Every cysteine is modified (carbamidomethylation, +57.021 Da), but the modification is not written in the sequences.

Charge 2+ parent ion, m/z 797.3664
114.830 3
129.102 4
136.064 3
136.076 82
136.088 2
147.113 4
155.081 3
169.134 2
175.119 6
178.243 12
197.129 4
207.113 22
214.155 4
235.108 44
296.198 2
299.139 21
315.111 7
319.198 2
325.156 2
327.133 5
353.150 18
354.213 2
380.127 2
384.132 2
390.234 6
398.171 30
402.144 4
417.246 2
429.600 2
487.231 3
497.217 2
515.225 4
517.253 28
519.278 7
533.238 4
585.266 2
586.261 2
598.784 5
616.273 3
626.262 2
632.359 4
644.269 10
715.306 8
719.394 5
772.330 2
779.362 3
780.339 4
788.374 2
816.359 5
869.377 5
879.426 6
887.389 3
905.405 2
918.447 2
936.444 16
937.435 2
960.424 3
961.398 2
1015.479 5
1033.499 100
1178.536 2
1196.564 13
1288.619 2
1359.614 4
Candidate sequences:
1. YAYYPGCSLEATAK [99%]
Formula: C72H104N16O23S | Mass error: +0.1 ppm | Matched intensity: 78% | Bonds covered: 11 of 13 | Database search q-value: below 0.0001 | Order not shown by the fragments: Y1-A2, T12-A13
Explained peaks:
y1-H2O+ 129.102
imm Y 136.076
y1+ 147.113
PG internal 155.081
a2+ 207.113
b2+ 235.108
YY-CO internal 299.139
PGC internal 315.111
y3+ 319.198
YY internal 327.133
y4+ 390.234
b3+ 398.171
PGCS internal 402.144
PGCSL internal 515.225
y10++ 517.253
y5+ 519.278
y11++ 598.784
y6+ 632.359
PGCSLE internal 644.269
b6+ 715.306
y7+ 719.394
y8+ 879.426
y9+ 936.444
y10-H2O+ 1015.479
y10+ 1033.499
y11+ 1196.564
y12+ 1359.614

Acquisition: Sample source (organism): Moorella thermoacetica ATCC 39073. Experimental condition: strain: ATCC 39073. Digestion protease: trypsin. How were the spectra acquired? On Orbitrap Fusion Lumos, using HCD.